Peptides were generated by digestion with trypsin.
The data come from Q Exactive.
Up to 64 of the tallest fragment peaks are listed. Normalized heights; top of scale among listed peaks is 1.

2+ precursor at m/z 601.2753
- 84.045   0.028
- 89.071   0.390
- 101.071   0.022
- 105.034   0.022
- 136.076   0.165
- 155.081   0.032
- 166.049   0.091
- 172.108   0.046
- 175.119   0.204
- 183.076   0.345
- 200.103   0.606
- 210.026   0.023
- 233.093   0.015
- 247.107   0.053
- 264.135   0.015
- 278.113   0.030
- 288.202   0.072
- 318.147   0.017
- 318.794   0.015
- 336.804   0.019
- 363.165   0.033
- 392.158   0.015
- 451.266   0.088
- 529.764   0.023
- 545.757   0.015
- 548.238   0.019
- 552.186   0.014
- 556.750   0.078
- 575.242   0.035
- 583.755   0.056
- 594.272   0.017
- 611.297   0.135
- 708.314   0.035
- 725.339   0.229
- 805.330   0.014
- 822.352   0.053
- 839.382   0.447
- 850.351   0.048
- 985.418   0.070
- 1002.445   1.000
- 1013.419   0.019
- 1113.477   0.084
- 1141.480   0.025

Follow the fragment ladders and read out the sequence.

The precursor ion at m/z 601.2753 carries charge 2+, so its neutral mass is 1200.536 Da.

y ions in order from the C-terminus, measured from water plus a proton (19.018):
y1 175.119: +156.101 = R
y2 288.202: +113.083 = L/I
y3 451.266: +163.064 = Y
y4 611.297: +160.031 = C(+57.02)
y5 725.339: +114.042 = N
y6 839.382: +114.043 = N
y7 1002.445: +163.063 = Y
MH+ - last y ion: 199.10 = possibly A + Q

b series (read from the N-terminus; start 1.007, a proton):
b2 200.103: +199.096 = possibly A + Q
b3 363.165: +163.062 = Y

Reading, N- to C-terminus: [gap 199.096]YNNC(+57.02)YLR (unresolved stretches are given as masses). Each L may be isoleucine.

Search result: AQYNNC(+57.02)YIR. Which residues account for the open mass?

199.096 = AQ (calculated 199.096)
Calculated mass 1200.535 Da; observed 1200.536 Da.

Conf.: 0.99
Labelled peaks:
84.045	imm Q-NH3
101.071	imm Q
136.076	imm Y
172.108	a2
175.119	y1
183.076	b2-NH3
200.103	b2
278.113	internal-YN
288.202	y2
363.165	b3
392.158	internal-YNN
451.266	y3
552.186	internal-YNNC(+57.02)
594.272	y4-NH3
611.297	y4
708.314	y5-NH3
725.339	y5
822.352	y6-NH3
839.382	y6
985.418	y7-NH3
1002.445	y7
1113.477	y8-NH3